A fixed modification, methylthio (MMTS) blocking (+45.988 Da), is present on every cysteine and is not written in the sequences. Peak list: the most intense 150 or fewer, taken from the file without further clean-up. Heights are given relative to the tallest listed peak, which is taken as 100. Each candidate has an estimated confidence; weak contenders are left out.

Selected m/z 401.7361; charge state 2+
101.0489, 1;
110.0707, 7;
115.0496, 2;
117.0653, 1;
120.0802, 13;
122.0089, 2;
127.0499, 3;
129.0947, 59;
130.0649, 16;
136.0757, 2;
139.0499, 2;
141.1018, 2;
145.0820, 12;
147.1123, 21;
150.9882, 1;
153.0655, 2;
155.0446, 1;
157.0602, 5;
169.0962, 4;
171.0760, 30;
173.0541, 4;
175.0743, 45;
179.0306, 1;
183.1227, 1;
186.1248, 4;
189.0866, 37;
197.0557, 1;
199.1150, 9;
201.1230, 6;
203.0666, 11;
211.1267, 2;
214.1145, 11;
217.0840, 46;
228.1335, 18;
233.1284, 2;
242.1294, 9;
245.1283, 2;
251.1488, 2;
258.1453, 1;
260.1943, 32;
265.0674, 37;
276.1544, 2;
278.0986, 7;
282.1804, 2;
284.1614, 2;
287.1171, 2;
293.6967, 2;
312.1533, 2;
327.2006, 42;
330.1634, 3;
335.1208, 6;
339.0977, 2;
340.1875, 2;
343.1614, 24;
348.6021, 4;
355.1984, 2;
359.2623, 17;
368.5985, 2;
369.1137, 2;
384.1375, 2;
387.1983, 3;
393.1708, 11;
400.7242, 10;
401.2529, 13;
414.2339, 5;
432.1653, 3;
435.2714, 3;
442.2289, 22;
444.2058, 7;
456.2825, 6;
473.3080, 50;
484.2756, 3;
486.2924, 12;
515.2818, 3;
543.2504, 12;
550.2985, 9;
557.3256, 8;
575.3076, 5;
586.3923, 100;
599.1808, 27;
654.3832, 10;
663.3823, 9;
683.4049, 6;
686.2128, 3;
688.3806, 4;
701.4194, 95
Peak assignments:
147.11: y1 +K
260.19: y2 +L
359.26: y3 +V
473.31: y4 +N
586.39: y5 +I
293.70: y5(2+)
701.42: y6 +D
217.08: b2 +TD
330.16: b3 +I
444.21: b4 +N
456.28: y4-NH3
683.40: y6-H2O
312.15: b3-H2O
189.09: a2
228.13: internal-IN
327.20: internal-INV
343.16: internal-DIN
442.23: internal-DINV
Putative peptide: TDINVLK
Probability correct: 98%
PTMs: none | Matched intensity: 51% | Backbone bonds with an ion: 6 of 6

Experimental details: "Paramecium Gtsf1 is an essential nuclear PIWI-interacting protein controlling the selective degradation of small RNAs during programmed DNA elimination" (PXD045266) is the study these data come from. Sample source (organism): Paramecium triaurelia. Conditions of this sample: strain: 51; material: whole cells; time: about 1.5 h before onset of autogamy; extract: anti-FLAG immunoprecipitation. Enzyme: trypsin. Analysis was carried out on LTQ Orbitrap Elite.